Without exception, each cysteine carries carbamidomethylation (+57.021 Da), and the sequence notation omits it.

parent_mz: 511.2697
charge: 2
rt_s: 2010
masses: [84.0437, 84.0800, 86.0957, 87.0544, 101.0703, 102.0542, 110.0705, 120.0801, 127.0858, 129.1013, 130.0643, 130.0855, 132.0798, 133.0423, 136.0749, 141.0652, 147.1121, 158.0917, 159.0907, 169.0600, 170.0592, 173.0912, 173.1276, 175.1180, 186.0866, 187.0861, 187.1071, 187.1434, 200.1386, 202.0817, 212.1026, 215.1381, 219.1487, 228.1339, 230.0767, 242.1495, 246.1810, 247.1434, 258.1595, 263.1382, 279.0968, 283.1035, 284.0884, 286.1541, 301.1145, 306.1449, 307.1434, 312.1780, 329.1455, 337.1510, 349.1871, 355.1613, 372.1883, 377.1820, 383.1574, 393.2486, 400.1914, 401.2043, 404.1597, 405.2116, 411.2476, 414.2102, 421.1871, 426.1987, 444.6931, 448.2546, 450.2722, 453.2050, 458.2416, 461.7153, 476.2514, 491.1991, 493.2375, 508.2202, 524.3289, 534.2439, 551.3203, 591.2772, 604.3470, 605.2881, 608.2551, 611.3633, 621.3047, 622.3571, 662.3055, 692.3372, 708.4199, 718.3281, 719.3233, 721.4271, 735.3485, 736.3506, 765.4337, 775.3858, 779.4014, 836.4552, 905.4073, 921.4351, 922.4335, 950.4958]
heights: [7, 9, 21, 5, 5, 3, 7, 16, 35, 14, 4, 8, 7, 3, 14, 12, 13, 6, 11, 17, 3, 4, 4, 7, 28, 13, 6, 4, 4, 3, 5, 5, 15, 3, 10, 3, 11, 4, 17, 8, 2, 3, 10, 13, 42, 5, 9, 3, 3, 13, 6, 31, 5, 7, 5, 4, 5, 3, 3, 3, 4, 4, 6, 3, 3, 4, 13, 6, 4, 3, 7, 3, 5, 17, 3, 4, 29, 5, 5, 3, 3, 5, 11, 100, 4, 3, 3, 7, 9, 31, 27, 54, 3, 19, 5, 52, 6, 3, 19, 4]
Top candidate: ANDVATGFVK (0.99)
Mods: none
Theoretical neutral mass: 1020.5240 Da
Source protein: Dihydrolipoyl dehydrogenase (PDHE3II, S8F5G1)
Location: 441-450
Residues the ladder does not order: none
Assigned peaks: 84.0800: imm(K-NH3) | 87.0544: imm(N) | 120.0801: imm(F) | 129.1013: y_1-H2O | 130.0855: y_1-NH3 | 147.1121: y_1 | 158.0917: a_2 | 169.0600: b_2-NH3 | 186.0866: b_2 | 246.1810: y_2 | 283.1035: b_3-H2O | 284.0884: b_3-NH3 | 301.1145: b_3 | 306.1449: internal TGF | 329.1455: internal NDV | 377.1820: internal ATGF | 383.1574: b_4-NH3 | 393.2486: y_3 | 405.2116: internal TGFV | 450.2722: y_4 | 453.2050: b_5-H2O | 551.3203: y_5 | 604.3470: y_6-H2O | 622.3571: y_6 | 721.4271: y_7 | 836.4552: y_8 | 950.4958: y_9
Likely co-fragmented peptide: VWNLSNCK, 2+, precursor 510.75. Ions: 286.1541: b_2 | 307.1434: y_2 | 421.1871: y_3 | 508.2202: y_4 | 621.3047: y_5 | 735.3485: y_6

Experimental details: The sample was taken from Toxoplasma gondii ME49. Sample conditions: strain: ME49; extract: in-gel tryptic digest. Proteolysis: trypsin. Instrument | Orbitrap Eclipse.